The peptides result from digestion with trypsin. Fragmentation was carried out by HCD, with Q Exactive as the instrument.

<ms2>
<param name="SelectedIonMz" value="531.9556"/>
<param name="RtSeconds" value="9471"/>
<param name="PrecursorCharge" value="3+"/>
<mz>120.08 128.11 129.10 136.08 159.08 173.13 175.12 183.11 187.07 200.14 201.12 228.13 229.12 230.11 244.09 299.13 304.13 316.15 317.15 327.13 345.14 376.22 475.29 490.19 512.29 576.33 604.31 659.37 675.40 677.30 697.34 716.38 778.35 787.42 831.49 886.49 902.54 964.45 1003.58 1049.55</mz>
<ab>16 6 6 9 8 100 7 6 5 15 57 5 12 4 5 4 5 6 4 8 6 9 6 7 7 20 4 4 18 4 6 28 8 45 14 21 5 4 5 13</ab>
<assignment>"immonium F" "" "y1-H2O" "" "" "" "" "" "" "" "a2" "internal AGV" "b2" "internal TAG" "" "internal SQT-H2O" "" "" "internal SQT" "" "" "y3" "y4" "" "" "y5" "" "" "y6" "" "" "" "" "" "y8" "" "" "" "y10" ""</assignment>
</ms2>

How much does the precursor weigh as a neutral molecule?
It is 1592.845 Da, since (m/z − 1.00728) × 3 gives that value.

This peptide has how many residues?
Peptide length = 15 residues.

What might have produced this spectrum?
DIFSQTAGVVTVTQK, firm

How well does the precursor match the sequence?
Error +2.5 ppm vs. calculated m/z 531.9543.

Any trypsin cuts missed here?
No missed sites.

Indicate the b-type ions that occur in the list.
b2.